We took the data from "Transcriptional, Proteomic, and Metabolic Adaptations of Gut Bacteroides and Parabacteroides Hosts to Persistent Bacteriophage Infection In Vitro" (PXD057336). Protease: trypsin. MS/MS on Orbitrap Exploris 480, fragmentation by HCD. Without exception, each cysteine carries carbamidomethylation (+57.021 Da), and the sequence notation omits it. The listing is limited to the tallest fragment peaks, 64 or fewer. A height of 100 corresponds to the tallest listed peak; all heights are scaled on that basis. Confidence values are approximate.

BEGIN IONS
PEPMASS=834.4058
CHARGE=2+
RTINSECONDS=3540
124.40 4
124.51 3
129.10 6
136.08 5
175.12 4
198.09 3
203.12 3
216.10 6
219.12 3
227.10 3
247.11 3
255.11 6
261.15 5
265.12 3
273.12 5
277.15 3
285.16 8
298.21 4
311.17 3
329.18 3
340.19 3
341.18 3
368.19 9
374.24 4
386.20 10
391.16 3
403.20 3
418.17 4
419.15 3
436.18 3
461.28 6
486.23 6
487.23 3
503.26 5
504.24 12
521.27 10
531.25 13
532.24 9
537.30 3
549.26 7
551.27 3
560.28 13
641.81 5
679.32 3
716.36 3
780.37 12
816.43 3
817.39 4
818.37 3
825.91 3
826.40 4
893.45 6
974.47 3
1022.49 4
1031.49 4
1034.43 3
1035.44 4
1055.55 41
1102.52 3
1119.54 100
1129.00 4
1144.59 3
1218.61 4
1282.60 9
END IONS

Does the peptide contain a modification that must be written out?
Yes, the peptide is modified: oxidation on M11.

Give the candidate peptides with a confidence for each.
LGNTYPEITQM(ox)QTR
Assignment confidence: 99%

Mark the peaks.
- 136.08: immonium Y
- 175.12: y1
- 198.09: internal NT-18
- 216.10: internal NT
- 227.10: internal PE
- 247.11: internal TY-18
- 255.11: internal GNT-18
- 265.12: internal TY
- 273.12: internal GNT
- 285.16: b3
- 340.19: internal PEI
- 368.19: b4-18
- 386.20: b4
- 436.18: internal GNTY
- 521.27: a5
- 531.25: b5-18
- 532.24: b5-17
- 549.26: b5
- 551.27: y4
- 560.28: y9^2
- 641.81: y10^2
- 679.32: y5
- 716.36: y6-64
- 780.37: y6
- 893.45: y7
- 1022.49: y8
- 1055.55: y9-64
- 1102.52: y9-17
- 1119.54: y9
- 1218.61: y10-64
- 1282.60: y10

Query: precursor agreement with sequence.
Taking 834.4065 as the calculated m/z, the error equals -0.9 ppm.

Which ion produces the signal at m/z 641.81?
mz=641.81; ion=y10^2; description=the last 10 residues (YPEITQMQTR), charge 2+

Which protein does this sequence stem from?
Pyruvate, phosphate dikinase (BT_0644, Q8AA21, Bacteroides thetaiotaomicron), residues 703 to 716; number of other genes with the same peptide: 16.